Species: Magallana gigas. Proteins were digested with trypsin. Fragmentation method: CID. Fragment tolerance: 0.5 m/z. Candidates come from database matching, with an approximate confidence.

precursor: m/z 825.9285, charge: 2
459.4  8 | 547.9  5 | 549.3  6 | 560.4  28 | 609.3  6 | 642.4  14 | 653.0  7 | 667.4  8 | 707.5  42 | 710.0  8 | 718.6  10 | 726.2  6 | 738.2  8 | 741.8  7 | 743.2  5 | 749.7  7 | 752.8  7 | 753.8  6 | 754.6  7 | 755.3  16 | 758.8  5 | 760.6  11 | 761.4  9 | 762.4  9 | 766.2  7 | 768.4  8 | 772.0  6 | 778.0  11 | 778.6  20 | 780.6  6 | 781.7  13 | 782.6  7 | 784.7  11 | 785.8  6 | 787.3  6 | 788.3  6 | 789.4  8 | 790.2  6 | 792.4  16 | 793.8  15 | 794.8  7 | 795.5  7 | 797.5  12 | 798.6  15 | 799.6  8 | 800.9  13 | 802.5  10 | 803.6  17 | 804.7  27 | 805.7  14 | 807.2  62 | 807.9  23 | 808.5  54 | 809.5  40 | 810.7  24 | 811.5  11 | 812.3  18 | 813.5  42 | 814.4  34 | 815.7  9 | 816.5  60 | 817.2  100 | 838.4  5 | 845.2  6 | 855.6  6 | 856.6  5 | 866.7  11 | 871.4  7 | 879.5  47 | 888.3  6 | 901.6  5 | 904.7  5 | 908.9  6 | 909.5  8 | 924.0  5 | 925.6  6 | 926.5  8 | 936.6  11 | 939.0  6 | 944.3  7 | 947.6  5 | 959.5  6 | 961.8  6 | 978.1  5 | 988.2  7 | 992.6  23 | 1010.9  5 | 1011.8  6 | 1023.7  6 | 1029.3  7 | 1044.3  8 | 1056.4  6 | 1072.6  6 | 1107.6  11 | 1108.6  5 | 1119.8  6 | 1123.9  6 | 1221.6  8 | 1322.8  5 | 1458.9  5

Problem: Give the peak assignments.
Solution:
mz,ion
817.2,parent-H2O^2+
879.5,y8
707.5,y6
560.4,y5
992.6,y9
778.6,y7
642.4,b6-NH3
1107.6,y10
718.6,y13^2+
459.4,y4
1221.6,y11
926.5,b9-H2O
1322.8,y12
1108.6,y10 isotope

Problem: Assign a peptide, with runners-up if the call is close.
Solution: QSLTNDITAFTNAVR
Certainty: 0.99

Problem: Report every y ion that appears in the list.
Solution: y4, y5, y6, y7, y8, y9, y10, y11, y12 and y13.

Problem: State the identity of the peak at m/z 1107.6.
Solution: m/z 1107.6 is assigned as y10, that is, the last 10 residues (DITAFTNAVR), charge 1+.

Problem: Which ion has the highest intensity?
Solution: m/z 817.2 corresponds to parent-H2O^2+, i.e. the whole peptide after loss of water.

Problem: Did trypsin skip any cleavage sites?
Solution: None were missed.